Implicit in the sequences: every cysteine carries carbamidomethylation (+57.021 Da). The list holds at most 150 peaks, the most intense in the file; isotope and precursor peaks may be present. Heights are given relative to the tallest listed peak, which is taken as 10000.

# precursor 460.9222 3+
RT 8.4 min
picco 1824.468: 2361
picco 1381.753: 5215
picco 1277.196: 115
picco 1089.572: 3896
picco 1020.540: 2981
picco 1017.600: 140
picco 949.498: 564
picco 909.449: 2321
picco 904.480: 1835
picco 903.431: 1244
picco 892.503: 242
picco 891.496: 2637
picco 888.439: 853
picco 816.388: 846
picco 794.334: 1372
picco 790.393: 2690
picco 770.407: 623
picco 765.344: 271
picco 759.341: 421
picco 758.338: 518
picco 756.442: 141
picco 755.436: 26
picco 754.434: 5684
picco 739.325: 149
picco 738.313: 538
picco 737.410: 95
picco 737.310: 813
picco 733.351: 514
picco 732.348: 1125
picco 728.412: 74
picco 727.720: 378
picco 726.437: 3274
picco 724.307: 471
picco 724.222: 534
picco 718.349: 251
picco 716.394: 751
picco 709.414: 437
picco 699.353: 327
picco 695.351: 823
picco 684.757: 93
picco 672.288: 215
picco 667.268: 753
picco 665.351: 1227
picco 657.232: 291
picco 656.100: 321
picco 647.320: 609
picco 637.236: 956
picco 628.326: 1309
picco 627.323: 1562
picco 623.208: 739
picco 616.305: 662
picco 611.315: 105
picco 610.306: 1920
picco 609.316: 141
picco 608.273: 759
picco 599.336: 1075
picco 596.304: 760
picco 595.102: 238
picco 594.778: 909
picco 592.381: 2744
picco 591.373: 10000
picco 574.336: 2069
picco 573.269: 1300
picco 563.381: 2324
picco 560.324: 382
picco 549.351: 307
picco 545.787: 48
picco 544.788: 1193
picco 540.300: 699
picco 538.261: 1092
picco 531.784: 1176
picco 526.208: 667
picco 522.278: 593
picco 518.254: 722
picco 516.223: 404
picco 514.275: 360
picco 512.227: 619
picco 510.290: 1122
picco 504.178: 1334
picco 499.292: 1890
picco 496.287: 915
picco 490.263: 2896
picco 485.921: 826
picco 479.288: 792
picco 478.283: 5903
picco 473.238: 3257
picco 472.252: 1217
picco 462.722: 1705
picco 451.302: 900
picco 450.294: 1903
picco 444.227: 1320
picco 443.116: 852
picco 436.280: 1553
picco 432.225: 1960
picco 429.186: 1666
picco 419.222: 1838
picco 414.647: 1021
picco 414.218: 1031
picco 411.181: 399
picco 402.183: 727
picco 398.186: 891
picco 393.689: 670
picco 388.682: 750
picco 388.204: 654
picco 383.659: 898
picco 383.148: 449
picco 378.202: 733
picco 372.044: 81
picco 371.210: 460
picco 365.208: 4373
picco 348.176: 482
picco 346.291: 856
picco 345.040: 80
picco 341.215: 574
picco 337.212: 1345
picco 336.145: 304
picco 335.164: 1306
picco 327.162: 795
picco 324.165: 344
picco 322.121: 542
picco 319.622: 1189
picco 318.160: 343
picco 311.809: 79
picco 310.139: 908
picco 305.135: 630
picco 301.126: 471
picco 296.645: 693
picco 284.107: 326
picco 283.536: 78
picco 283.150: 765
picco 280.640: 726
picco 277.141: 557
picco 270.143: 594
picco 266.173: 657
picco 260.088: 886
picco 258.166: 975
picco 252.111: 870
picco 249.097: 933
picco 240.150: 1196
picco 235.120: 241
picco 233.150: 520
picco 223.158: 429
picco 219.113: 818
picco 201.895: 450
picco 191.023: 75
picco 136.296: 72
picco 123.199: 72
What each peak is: b5 at 591.373, b4 at 478.283, b6 at 754.434, b3 at 365.208, b9-NH3 at 1089.572, y4-NH3 at 473.238, y4 at 490.263, b5 isotope at 592.381, y6 at 790.393, b7 at 891.496, a5 at 563.381, b5-NH3 at 574.336, y5-NH3 at 610.306, a4 at 450.294, internal YHQ at 429.186, y5 at 627.323, a3 at 337.212, y5 isotope at 628.326, y4-H2O at 472.252, b9-H2O 2+ at 544.788, b8 2+ at 510.290, b4 isotope at 479.288, a2 at 266.173, b2-NH3 at 277.141, b3-NH3 at 348.176, internal YHQS at 516.223, b7 isotope at 892.503, y5-H2O at 609.316, y5-NH3 isotope at 611.315, b6-NH3 at 737.410, b6 isotope at 755.436
Ranked matches:
#1 RHAILYHQSQK [very high]
Elemental formula: C61H97N21O16 | Intensity explained: 41% | Backbone bonds with an ion: 6 of 10 | Measured neutral mass: 1379.745 Da | Stretches of unproven order: R1-A3, S9-K11

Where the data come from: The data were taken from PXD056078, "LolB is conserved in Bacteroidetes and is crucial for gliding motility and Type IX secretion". The sample under study is from Flavobacterium johnsoniae. The sample was digested using trypsin. The mass spectrometer was timsTOF Pro.